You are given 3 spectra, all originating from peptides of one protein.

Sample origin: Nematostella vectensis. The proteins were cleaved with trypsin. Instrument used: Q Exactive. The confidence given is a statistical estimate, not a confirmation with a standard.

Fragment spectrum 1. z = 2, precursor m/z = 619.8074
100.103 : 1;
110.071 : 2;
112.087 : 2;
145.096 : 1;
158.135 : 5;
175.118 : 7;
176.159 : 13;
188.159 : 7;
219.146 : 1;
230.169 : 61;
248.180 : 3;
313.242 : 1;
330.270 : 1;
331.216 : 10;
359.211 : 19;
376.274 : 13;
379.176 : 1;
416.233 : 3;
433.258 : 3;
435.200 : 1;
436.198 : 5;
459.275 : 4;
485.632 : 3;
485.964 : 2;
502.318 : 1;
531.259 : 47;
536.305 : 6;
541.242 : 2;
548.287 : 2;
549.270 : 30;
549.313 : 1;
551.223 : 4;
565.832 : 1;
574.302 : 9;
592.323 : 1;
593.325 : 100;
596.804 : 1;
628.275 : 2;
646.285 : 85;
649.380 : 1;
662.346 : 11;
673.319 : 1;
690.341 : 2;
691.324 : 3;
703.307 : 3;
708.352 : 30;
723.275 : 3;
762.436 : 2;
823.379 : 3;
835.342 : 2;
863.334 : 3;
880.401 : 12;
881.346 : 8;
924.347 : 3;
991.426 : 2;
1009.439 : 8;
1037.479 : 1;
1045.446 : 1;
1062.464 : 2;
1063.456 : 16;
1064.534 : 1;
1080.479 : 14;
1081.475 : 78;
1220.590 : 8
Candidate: (+229.16)-EGDN(+0.98)GC(+57.02)K(+229.16)
Confidence in the match: firm, 99%
Runners-up: none found
Peak assignments: 376.274: y1, 536.305: y2, 593.325: y3, 708.352: y4, 823.379: y5, 880.401: y6, 359.211: b1, 416.233: b2, 531.259: b3, 646.285: b4, 703.307: b5, 863.334: b6, 690.341: y4-H2O, 691.324: y4-NH3, 628.275: b4-H2O, 331.216: a1, 835.342: a6, 230.169: tag ion

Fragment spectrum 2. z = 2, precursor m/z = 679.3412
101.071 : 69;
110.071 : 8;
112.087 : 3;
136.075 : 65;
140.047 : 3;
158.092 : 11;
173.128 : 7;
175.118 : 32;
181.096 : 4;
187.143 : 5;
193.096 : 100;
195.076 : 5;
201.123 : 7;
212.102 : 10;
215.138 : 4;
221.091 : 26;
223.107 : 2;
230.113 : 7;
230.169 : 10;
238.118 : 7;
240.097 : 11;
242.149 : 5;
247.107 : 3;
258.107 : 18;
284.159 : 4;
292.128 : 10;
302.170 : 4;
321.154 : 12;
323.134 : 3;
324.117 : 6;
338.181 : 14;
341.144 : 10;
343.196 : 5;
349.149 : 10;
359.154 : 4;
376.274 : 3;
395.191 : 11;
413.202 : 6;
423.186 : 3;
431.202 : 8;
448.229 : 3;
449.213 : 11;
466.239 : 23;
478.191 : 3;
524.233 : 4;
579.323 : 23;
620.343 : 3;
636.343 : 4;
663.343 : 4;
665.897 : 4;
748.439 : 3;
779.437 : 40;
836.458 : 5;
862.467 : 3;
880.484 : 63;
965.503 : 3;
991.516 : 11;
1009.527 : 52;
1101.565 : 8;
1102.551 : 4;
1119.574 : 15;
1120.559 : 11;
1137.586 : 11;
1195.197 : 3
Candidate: GYQETVTIQYR
Confidence in the match: firm, 99%
Runners-up: none found
Peak assignments: 175.118: y1, 338.181: y2, 466.239: y3, 579.323: y4, 779.437: y6, 880.484: y7, 1009.527: y8, 1137.586: y9, 221.091: b2, 349.149: b3, 478.191: b4, 158.092: y1-NH3, 448.229: y3-H2O, 449.213: y3-NH3, 663.343: y5-NH3, 862.467: y7-H2O, 991.516: y8-H2O, 1119.574: y9-H2O, 1120.559: y9-NH3, 193.096: a2, 321.154: a3, 173.128: int. TV-CO, 187.143: int. TI-CO, 201.123: int. TV, 215.138: int. TI, 230.113: int. QE-CO, 240.097: int. QE-H2O, 242.149: int. IQ, 258.107: int. QE, 284.159: int. TVT-H2O, 292.128: int. YQ, 302.170: int. TVT, 341.144: int. QET-H2O, 343.196: int. TIQ, 359.154: int. QET, 101.071: Imm-Q, 112.087: Imm-R-NH3, 136.075: Imm-Y

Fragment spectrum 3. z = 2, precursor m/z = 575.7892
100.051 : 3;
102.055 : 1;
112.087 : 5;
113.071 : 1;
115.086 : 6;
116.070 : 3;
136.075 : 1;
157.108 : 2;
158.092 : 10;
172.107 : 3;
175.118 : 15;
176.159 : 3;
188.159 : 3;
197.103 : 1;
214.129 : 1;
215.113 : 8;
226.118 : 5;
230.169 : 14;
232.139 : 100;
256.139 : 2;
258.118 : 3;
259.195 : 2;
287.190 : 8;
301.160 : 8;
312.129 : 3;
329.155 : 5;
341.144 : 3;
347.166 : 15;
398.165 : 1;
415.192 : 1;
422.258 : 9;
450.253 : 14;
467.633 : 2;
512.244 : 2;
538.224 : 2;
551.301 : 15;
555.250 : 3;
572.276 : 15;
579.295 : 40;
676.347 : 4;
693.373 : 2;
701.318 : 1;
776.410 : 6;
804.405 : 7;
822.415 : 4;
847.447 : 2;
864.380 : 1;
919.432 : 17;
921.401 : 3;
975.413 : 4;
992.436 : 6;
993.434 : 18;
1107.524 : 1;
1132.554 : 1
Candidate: (+229.16)-GYEPQN(+0.98)GR
Confidence in the match: firm, 99%
Runners-up: none found
Peak assignments: 175.118: y1, 232.139: y2, 347.166: y3, 572.276: y5, 701.318: y6, 864.380: y7, 287.190: b1, 450.253: b2, 579.295: b3, 676.347: b4, 804.405: b5, 919.432: b6, 157.108: y1-H2O, 158.092: y1-NH3, 214.129: y2-H2O, 215.113: y2-NH3, 329.155: y3-H2O, 555.250: y5-NH3, 259.195: a1, 422.258: a2, 551.301: a3, 776.410: a5, 226.118: int. PQ, 341.144: int. PQN(+0.98), 398.165: int. PQN(+0.98)G, 102.055: Imm-E, 112.087: Imm-R-NH3, 136.075: Imm-Y, 230.169: tag ion

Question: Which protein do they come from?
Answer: EGF-like domain-containing protein (NEMVEDRAFT_v1g182469, A7RVN4).

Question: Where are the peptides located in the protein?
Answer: GYEPQNGR (218-225), EGDNGCK (439-445), GYQETVTIQYR (489-499).

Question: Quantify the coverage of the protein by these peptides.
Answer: 26 of 564 residues covered (5%).